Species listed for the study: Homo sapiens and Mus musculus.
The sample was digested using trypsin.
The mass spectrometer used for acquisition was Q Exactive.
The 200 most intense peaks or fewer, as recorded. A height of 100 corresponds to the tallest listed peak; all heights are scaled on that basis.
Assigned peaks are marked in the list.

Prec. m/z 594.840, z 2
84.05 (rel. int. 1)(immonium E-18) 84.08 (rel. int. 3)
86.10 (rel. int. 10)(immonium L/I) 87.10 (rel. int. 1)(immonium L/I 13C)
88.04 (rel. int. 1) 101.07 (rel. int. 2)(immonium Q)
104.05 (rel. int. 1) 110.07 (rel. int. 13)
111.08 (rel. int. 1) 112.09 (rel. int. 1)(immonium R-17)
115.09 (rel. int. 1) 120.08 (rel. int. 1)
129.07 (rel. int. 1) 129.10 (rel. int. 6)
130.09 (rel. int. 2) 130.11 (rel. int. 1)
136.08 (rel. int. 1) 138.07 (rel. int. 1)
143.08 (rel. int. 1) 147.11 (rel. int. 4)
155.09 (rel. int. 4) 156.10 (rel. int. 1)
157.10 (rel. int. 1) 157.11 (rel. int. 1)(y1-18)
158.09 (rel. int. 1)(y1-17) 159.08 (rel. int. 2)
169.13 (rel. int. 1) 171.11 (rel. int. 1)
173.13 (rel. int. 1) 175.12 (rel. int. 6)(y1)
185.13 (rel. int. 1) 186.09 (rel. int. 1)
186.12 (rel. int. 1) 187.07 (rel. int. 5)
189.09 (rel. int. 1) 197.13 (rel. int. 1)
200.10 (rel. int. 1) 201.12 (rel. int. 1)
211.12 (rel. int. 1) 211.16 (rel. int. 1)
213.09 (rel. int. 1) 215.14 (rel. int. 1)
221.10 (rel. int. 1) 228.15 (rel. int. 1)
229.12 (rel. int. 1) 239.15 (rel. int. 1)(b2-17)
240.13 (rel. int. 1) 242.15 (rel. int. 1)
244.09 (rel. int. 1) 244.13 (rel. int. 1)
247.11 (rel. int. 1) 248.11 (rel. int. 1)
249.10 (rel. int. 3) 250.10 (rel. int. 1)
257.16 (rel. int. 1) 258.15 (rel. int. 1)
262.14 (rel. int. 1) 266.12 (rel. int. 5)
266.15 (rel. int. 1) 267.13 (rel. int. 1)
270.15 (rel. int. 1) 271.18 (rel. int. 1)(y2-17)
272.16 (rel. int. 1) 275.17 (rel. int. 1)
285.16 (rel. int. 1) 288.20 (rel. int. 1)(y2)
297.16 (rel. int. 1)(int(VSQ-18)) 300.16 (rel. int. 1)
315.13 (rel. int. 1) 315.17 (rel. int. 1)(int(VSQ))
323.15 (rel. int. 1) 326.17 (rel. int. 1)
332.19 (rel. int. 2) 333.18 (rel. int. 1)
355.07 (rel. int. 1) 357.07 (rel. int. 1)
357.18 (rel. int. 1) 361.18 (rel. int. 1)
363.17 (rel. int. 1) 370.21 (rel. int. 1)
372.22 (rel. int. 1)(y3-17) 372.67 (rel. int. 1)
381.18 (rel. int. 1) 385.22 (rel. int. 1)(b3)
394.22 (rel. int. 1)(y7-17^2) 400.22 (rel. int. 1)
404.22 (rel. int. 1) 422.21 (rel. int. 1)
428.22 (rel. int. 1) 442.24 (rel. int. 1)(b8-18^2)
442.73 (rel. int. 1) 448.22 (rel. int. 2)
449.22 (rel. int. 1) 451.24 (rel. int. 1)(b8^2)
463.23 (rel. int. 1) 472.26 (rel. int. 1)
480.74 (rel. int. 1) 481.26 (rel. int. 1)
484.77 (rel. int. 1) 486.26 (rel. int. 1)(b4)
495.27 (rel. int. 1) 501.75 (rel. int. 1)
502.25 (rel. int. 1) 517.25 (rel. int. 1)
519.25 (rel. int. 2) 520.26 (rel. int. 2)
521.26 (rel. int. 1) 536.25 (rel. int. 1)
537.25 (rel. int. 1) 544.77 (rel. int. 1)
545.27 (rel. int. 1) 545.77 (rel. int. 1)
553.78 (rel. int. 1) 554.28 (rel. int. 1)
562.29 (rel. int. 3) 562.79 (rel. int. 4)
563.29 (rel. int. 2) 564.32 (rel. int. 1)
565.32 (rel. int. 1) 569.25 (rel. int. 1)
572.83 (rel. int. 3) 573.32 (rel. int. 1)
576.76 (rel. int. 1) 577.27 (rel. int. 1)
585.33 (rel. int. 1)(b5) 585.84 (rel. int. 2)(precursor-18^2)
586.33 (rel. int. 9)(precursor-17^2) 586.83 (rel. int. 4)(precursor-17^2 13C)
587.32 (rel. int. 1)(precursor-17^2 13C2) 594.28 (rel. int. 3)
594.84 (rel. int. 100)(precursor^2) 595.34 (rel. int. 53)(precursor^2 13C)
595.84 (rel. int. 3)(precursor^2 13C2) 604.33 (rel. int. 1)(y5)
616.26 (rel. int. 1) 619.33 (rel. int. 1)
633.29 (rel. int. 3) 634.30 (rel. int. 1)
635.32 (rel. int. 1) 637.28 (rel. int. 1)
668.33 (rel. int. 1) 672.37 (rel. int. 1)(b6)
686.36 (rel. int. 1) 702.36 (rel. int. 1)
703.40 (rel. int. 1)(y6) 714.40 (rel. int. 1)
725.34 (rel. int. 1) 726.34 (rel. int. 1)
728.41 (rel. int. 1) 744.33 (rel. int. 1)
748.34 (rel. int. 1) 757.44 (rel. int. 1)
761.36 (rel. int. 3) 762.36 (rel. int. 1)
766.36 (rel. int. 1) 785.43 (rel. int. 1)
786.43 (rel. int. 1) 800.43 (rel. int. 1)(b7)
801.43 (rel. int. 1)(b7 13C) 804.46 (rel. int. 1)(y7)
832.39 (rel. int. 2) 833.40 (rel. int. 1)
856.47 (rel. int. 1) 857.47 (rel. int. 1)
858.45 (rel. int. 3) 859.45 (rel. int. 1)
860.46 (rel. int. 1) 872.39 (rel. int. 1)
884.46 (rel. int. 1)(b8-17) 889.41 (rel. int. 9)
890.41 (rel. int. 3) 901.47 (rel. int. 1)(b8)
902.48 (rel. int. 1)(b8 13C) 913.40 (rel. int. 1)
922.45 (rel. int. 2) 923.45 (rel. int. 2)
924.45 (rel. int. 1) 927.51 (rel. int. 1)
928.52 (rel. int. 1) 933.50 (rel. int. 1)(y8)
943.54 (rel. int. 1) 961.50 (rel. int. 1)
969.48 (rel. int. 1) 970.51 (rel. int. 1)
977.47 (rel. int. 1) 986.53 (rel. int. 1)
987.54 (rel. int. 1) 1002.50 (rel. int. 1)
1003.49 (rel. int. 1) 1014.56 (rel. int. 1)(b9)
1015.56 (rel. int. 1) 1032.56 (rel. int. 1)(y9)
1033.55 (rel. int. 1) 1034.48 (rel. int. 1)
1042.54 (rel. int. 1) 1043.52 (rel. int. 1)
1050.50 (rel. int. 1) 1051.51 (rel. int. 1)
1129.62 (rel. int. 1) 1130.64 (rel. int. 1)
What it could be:
1) RVETVSQTLR | 0.99
PTMs: none; Formula: C49H89N17O17; Intensity explained: 55%; Cleavages seen: 9 of 9; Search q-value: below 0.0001; Neutral mass: 1187.665 Da; Order not fixed by the main ion series: none
Probable co-eluting peptide: DALGAQNASGER (2+, m/z 594.79): b2 at 187.07; b3 at 300.16; b4 at 357.18; y3 at 361.18; b5 at 428.22; y4 at 448.22; y5 at 519.25; y6 at 633.29; y7 at 761.36; y8 at 832.39; y9 at 889.41; y10 at 1002.50